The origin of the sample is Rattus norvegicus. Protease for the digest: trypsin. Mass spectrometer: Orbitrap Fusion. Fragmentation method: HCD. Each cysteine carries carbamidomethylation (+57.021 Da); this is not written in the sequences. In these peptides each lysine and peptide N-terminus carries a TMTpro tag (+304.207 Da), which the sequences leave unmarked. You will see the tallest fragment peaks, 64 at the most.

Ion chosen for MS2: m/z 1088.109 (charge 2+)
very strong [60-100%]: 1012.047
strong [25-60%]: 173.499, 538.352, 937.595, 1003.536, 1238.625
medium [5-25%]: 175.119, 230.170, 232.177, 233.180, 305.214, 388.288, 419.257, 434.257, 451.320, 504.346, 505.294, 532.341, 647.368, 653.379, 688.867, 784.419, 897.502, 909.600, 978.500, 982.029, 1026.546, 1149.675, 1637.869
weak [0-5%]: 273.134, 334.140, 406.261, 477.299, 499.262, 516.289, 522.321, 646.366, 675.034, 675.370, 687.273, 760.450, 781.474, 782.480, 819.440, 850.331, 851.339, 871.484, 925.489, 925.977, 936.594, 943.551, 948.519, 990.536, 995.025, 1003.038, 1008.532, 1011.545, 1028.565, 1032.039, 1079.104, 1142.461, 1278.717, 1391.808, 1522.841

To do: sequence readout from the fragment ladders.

Charge 2+ and m/z 1088.109 put the neutral mass of the precursor at 2174.203 Da.

y ions read from the C-terminal end; the starting point is water plus a proton (19.018):
y1 451.320: +432.302 = K(+304.21)
y2 538.352: +87.032 = S
y3 653.379: +115.027 = D
y4 784.419: +131.040 = M
y5 897.502: +113.083 = L/I
y6 1026.546: +129.044 = E
y8 1238.625: +212.079 = a gap that fits D + P (order open)
From: last y ion; to: whole peptide (MH+); difference: 936.59 = an open gap

Reading the b ions from the N-terminus, with a proton (1.007) as the start:
b1 434.257: +433.250 = E with the terminal +304.21
b2 505.294: +71.037 = A
b3 937.595: +432.301 = K(+304.21)
b5 1149.675: +212.080 = a gap that fits D + P (order open)
b6 1278.717: +129.042 = E
b7 1391.808: +113.091 = L/I
b8 1522.841: +131.033 = M
b9 1637.869: +115.028 = D
From the final b ion to the whole peptide (MH+ minus water): 519.33 = a gap that fits K(+304.21) + S (order open)

What the steps support is EAK[212.080]ELMDSK; they leave the rest open. I and L are not distinguished.

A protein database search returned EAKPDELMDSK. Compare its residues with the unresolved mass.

212.080 Da is PD, whose residues add up to 212.080.
Peptide mass: 2174.207 Da (calculated).

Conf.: near certain
Assigned peaks: [(305.214, "intact tag"), (406.261, "a1"), (434.257, "b1"), (451.320, "y1"), (477.299, "a2"), (505.294, "b2"), (538.352, "y2"), (653.379, "y3"), (784.419, "y4"), (819.440, "b9++"), (871.484, "y10++"), (897.502, "y5"), (909.600, "a3"), (937.595, "b3"), (1008.532, "y6-H2O"), (1026.546, "y6"), (1079.104, "p-H2O++"), (1149.675, "b5"), (1238.625, "y8"), (1278.717, "b6"), (1391.808, "b7"), (1522.841, "b8"), (1637.869, "b9")]